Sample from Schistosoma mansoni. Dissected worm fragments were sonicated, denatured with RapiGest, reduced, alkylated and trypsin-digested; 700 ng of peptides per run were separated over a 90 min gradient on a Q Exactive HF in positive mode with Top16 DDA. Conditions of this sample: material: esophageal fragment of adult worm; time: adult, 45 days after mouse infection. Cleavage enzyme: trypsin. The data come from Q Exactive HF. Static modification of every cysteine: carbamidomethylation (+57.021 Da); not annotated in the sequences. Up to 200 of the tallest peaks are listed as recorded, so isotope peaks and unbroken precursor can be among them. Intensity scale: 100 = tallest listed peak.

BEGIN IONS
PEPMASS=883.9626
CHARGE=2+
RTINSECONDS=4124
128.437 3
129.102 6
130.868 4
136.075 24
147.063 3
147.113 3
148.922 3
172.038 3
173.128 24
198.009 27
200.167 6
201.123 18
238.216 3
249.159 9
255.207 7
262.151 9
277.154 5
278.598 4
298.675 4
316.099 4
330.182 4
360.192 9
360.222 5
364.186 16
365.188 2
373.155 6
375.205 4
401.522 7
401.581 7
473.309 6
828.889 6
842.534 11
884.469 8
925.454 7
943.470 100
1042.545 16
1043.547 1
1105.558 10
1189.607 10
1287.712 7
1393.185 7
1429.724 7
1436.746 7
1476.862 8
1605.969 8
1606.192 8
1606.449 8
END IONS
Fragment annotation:
ion	m/z
y1	147.113
y4	360.222
y5	473.309
y9	943.470
y10	1042.545
y11	1189.607
b2	201.123
b3	364.186
y1-H2O	129.102
y9-H2O	925.454
a2	173.128
internal-YL-CO	249.159
internal-YL	277.154
Imm-Y	136.075
b3 M+1	365.188
y10 M+1	1043.547
Candidates:
  TVYLTFVPDEELGGVK	99%
Modifications: none; Elemental formula: C82H127N17O26; Bond coverage: 8 of 15; Neutral mass: 1765.911 Da